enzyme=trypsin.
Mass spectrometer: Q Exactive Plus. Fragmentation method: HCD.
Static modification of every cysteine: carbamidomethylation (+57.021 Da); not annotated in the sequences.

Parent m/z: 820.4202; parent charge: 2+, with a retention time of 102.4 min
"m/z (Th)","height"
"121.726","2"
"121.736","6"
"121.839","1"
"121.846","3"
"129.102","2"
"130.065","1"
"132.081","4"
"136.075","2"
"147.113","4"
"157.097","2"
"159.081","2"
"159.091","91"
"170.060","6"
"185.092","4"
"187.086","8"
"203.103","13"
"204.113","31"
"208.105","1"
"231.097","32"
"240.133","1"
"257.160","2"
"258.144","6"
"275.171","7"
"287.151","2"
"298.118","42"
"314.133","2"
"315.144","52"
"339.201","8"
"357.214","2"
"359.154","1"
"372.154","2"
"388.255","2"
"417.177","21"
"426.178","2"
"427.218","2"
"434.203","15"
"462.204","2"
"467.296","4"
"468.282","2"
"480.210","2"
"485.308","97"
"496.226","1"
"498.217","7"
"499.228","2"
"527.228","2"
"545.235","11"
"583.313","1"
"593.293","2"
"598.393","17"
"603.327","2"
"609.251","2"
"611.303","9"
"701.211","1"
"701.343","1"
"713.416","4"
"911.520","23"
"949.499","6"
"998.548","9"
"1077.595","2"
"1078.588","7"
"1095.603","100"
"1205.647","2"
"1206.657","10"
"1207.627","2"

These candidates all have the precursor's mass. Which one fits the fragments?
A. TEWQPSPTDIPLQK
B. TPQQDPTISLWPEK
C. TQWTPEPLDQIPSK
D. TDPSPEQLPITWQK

Result: A, TEWQPSPTDIPLQK. A count of matched b and y ions gives 12 for A, 1 for B, 1 for C and 4 for D.

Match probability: 99%
Peak annotations:
ion	m/z
y1-H2O	129.102
y1	147.113
internal-PS-CO	157.097
W immonium	159.091
internal-PS	185.092
a2	203.103
b2	231.097
y2-H2O	257.160
y2-NH3	258.144
y2	275.171
internal-WQ-CO	287.151
internal-PTD	314.133
internal-WQ	315.144
internal-PLQ	339.201
y3	388.255
b3	417.177
internal-PTDI	427.218
y4-H2O	467.296
y4-NH3	468.282
y4	485.308
internal-PSPTD	498.217
internal-WQPS	499.228
b4-H2O	527.228
b4	545.235
y5	598.393
y11-H2O++	603.327
internal-PSPTDI	611.303
y6	713.416
y8	911.520
y9	998.548
y10-H2O	1077.595
y10	1095.603
y11-H2O	1205.647